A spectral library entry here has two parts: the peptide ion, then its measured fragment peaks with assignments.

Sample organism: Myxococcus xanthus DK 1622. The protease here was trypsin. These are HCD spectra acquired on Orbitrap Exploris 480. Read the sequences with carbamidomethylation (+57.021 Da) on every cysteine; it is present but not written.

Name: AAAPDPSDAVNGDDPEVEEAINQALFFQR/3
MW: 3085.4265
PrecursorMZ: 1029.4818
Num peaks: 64
259.0927 110 internal EE
284.1249 70 internal APD
303.1769 272 y2
312.1192 57 internal EEA-H2O
314.1487 87 internal NQA
326.1732 66 internal PEV
330.1313 81 internal EEA
358.1640 86 internal EVE
426.1978 154 b5
427.2278 78 internal AINQ
450.2459 621 y3
455.2115 103 internal PEVE
512.1995 55 internal PDPSD
584.2549 138 internal PEVEE
597.3151 999 y4
610.2868 81 b7
655.2900 58 internal PEVEEA
682.3040 90
697.3027 56
710.3994 505 y5
725.3184 97 b8
727.3011 56
761.8186 54
781.4366 496 y6
796.3481 137 b9
811.3475 114
856.3376 65
871.3452 110
895.4160 421 b10
909.4960 357 y7
940.4075 66
953.8183 85
968.4066 73
985.3748 59
1006.4986 123
1007.5219 65
1009.4608 139 b11
1023.5377 957 y8
1034.5195 84
1047.4460 54
1082.4874 88
1083.4293 119
1084.4475 81
1119.6090 82
1136.6237 428 y9
1153.5261 67
1154.4888 111
1181.5131 123 b13
1189.0341 124
1207.6648 237 y10
1296.5337 390 b14
1298.5660 81
1309.5392 67
1336.7069 207 y11
1337.6907 102
1465.7404 211 y12
1476.7955 65
1522.6331 295 b16
1621.7021 177 b17
1622.6848 130
1750.7476 54 b18
1880.8367 60
1950.8654 56
2064.9431 60
How sure: 99%

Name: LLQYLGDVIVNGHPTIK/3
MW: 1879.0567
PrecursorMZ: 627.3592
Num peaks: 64
260.1980 80 y2
264.1349 311 internal QY-CO
272.1249 265 internal GDV
277.1554 176 internal YL
286.1402 263 internal LGD
292.1298 309 internal QY
355.2344 443 b3
357.2126 169
384.2137 76
385.2097 294 internal LGDV
388.1885 156
405.2143 287 internal LQY
433.2510 120 y8²⁺
433.7441 114
449.2036 136 internal YLGD
458.2980 833 y4
489.7918 148 y9²⁺
490.3008 148 a4
498.2946 71
518.2992 197 b4
520.2773 72
539.3234 127 y10²⁺
540.3002 76
545.9664 266
546.3037 429
548.2720 111
559.2501 125
560.2397 212
595.3570 112 y5
596.8379 108 y11²⁺
625.3490 505 y12²⁺
635.3610 80
652.3782 367 y6
658.3229 119
659.3068 160
676.3269 105
681.8905 314 y13²⁺
734.9054 154
735.4088 164
749.3954 72 y7-NH3
763.4239 381 y14²⁺
763.9249 395 y14²⁺ M+1
766.4206 805 y7
767.4139 576
770.4308 122
770.9359 167
771.4130 126
772.3997 87
789.4135 107
798.5137 107
803.4357 116 b7
810.4355 88
818.4441 302 y15-H2O²⁺
818.9465 739 y15-NH3²⁺
827.4468 203 y15²⁺
848.4683 92 y8-NH3
865.4902 999 y8
884.4886 77 b8-H2O
902.5007 128 b8
978.5739 545 y9
1077.6422 161 y10
1192.6819 73
1249.6876 428 y12
1362.7760 162 y13
How sure: 99%

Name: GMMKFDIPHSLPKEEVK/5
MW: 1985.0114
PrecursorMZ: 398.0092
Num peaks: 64
260.1447 45
260.1970 43
261.1601 180
263.1022 68
277.1197 37
329.1934 47
331.1664 50
340.6841 64
348.6921 114
365.2118 89 y6²⁺
376.5228 43
377.0065 35
377.2041 42
381.2045 42
381.7013 43
388.4108 36
388.5518 146 y10³⁺
388.6089 34
404.2529 149
413.2265 73
413.4785 43
414.7396 33
426.2468 35 y11³⁺
429.2255 62
445.7379 36
445.9920 38
450.2428 153
450.4957 120
460.2520 32
465.2715 33 y8²⁺
472.7399 51
473.2462 137
483.2623 63
484.2397 53 internal PKEE
486.2549 42 y4-H2O
504.2700 76 y4
513.6129 66 y13³⁺
515.2822 96
516.2928 62
517.3141 37
522.2438 64
525.2766 50 y9-NH3²⁺
533.2928 825
535.2937 98
537.7661 34
538.7815 49
545.7796 87
546.2740 109
550.6415 54
551.2985 35
556.3137 72 y14³⁺
566.2564 35
573.3168 68 y10-H2O²⁺
582.3260 339 y10²⁺
583.3164 71
638.8684 53 y11²⁺
661.3108 34
662.3315 66
680.3615 999
694.3582 39
696.3821 86 y12²⁺
729.4094 122 y6
769.9092 38 y13²⁺
929.5286 88 y8
How sure: 99%